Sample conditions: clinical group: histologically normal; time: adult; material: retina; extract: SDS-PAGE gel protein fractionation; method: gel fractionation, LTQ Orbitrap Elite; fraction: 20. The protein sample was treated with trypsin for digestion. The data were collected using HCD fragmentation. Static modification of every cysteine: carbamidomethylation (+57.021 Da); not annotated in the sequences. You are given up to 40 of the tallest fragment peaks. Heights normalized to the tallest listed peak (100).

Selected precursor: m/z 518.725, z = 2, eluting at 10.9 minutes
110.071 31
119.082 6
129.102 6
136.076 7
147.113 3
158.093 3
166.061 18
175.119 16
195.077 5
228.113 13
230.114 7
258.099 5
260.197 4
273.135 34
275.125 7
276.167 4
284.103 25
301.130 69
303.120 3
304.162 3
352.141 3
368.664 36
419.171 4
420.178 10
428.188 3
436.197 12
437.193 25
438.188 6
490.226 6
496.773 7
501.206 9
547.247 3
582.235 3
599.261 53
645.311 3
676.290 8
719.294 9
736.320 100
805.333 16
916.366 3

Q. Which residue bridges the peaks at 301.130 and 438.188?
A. Taking the difference yields 137.058, in agreement with histidine (H), residue mass 137.059.

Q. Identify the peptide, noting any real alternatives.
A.
1. YHHYCTR (99%)

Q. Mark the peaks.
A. imm. H 110.071, imm. Y 136.076, y1-17 158.093, y1 175.119, a2 273.135, internal-HH 275.125, y2 276.167, b2 301.130, y5^2+ 368.664, y3-17 419.171, b3-18 420.178, y6-18^2+ 428.188, y3 436.197, y6^2+ 437.193, b3 438.188, y4-17 582.235, y4 599.261, y5-17 719.294, y5 736.320

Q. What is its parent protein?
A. RPE-retinal G protein-coupled receptor (RGR, P47804), residues 114 to 120.

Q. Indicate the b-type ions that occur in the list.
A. b2 and b3.